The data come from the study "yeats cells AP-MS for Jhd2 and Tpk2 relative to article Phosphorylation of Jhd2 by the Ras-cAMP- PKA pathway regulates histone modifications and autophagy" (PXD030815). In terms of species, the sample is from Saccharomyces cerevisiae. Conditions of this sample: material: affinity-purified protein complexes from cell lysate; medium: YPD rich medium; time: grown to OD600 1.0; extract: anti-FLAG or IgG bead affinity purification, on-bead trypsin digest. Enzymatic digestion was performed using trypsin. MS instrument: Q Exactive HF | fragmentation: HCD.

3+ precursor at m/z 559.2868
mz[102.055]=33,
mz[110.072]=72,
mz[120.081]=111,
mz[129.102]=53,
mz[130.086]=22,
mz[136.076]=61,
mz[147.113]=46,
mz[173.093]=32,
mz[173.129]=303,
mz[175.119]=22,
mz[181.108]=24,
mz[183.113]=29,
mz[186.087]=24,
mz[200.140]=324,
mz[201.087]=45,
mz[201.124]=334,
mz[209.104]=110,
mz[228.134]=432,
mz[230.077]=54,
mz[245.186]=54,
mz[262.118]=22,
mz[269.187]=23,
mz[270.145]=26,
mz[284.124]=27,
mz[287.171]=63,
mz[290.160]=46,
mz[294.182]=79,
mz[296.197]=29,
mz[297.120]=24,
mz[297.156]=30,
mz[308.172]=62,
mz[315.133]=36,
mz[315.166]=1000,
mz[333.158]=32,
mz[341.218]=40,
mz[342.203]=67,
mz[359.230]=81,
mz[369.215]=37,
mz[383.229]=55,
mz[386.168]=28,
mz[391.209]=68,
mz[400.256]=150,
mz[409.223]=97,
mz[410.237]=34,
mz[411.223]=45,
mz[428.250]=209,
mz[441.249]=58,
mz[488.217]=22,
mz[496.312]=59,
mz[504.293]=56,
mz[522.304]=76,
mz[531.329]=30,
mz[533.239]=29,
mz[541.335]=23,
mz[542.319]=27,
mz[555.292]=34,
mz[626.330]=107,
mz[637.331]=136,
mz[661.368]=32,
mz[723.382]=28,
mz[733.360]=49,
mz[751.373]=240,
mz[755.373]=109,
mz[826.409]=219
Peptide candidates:
1) HAVTIDNVAEANFFK, probability 0.99
PTMs: none; Molecular formula: C76H114N20O23; Precursor mass error: +1.2 ppm; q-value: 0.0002; Protein: Nascent polypeptide-associated complex subunit beta-1 (EGD1, Q02642); Neutral mass: 1674.839 Da; Peptide ends: one end was not made by the enzyme
Fragment annotation: b7 = 751.373 | y7 = 826.409 | b6 = 637.331 | Imm-F = 120.081 | b2 = 209.104 | y6 = 755.373 | y5 = 626.330 | b4 = 409.223 | y2 = 294.182 | b5 = 522.304 | Imm-H = 110.072 | b4-18 = 391.209 | b3 = 308.172 | y3 = 441.249 | b5-18 = 504.293 | y1-18 = 129.102 | b7-18 = 733.360 | b3-18 = 290.160 | y1 = 147.113 | internal EAN = 315.133 | y4 = 555.292 | Imm-E = 102.055 | internal ANF = 333.158 | a7 = 723.382 | internal AEAN = 386.168 | a2 = 181.108 | internal EAN-18 = 297.120 | y1-17 = 130.086